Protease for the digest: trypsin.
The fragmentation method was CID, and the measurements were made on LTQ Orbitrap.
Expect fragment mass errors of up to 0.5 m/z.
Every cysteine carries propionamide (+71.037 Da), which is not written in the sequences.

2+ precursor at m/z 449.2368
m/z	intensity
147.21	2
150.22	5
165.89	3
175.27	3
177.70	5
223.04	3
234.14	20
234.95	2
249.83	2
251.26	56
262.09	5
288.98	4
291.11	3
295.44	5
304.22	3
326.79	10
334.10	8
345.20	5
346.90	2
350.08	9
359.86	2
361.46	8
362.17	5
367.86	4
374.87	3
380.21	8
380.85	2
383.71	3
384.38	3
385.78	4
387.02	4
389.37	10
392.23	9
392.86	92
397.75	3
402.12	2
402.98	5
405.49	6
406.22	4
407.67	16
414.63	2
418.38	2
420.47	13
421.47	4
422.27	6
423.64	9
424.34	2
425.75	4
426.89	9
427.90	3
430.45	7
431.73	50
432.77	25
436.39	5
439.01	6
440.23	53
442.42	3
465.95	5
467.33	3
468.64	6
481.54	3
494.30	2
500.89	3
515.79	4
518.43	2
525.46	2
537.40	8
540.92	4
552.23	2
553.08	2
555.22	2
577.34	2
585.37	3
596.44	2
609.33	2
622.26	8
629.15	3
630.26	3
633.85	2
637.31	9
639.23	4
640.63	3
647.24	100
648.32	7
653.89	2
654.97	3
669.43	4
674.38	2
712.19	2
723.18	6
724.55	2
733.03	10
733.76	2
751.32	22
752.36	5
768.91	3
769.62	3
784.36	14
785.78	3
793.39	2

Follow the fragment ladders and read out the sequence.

Neutral precursor mass: 896.459 Da, from m/z 449.2368 at charge 2+.

Starting from water plus a proton (19.018), the y series reads from the C-terminus:
y(n) 389.37: +370.35 = a stretch that the mass alone does not identify
y(n) 647.24: +257.87 = a gap consistent with E + E
y(n) 784.36: +137.12 = H
Subtract the last y ion from the whole peptide (MH+): 113.11 = L/I

Reading the b ions from the N-terminus, with a proton (1.007) as the start:
b2 251.26: +250.25 = possibly H + L/I, or S + Y (order not shown)
b3 380.21: +128.95 = E
b5 622.26: +242.05 = possibly E + L/I, or K/Q + N (order not shown)
b6 751.32: +129.06 = E
Mass difference, last b ion to MH+ minus H2O: 128.14 = K/Q

Across the two ladders, b 380.21 to the complement of y 389.37: 128.89 = E
Across the two ladders, b 622.26 to the complement of y 389.37: 113.16 = L/I

The peptide comes out as LHEEIEK, calculated mass 896.460 Da. Caveat: nothing in these steps tells L from I or K from Q.

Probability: 0.99
What each peak is: 234.14 b2-NH3 | 251.26 b2 | 362.17 b3-H2O | 380.21 b3 | 389.37 y3 | 392.86 y6^2 | 440.23 parent-H2O^2 | 622.26 b5 | 647.24 y5 | 648.32 y5 M+1 | 751.32 b6 | 752.36 b6 M+1 | 784.36 y6